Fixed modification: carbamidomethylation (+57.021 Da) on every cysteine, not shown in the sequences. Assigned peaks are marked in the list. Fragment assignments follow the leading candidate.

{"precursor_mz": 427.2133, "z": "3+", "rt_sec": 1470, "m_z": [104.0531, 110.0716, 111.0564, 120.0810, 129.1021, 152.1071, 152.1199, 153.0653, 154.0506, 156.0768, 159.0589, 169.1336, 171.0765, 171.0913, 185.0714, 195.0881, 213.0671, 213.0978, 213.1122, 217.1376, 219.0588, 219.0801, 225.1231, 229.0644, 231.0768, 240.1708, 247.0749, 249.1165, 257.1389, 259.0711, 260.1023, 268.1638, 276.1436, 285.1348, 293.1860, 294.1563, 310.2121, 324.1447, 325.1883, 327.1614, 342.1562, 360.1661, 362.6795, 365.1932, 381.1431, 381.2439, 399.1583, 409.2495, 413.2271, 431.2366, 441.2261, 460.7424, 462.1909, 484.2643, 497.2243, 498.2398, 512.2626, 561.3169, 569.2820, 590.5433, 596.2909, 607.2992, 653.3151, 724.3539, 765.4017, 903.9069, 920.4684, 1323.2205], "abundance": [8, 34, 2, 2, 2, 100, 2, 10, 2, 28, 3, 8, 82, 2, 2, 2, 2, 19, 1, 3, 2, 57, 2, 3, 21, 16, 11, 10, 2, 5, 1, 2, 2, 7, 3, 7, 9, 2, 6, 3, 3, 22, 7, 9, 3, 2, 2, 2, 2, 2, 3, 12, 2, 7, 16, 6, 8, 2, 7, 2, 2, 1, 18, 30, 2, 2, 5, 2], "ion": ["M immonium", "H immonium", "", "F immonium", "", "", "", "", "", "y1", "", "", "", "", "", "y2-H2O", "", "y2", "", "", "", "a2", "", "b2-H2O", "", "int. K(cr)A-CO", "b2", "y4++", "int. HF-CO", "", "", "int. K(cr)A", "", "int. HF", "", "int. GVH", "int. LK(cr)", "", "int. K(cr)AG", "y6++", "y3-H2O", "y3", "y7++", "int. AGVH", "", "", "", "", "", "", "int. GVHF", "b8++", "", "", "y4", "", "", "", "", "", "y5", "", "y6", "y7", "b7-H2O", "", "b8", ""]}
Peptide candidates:
- DMLK(cr)AGVHFGH (0.90)
Chemical formula: C58H86N16O15S
Calculated mass: 1278.6179 Da
Error: +0.1 ppm
Intensity explained: 54%
Cleavages seen: 8 of 10
Taxon: Escherichia coli
Neutral mass: 1278.618 Da
Termini: one end was not made by the enzyme
Residues whose order the peaks leave open: D1-M2, L3-K4

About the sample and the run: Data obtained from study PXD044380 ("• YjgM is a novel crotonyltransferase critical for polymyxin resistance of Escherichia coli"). The analysed material came from Escherichia coli. Sample conditions: material: whole-cell protein; genotype: wild type; extract: crotonyl-lysine peptide enrichment. Digestion was done with trypsin. For these measurements the instrument was Q Exactive and fragmentation was done by HCD.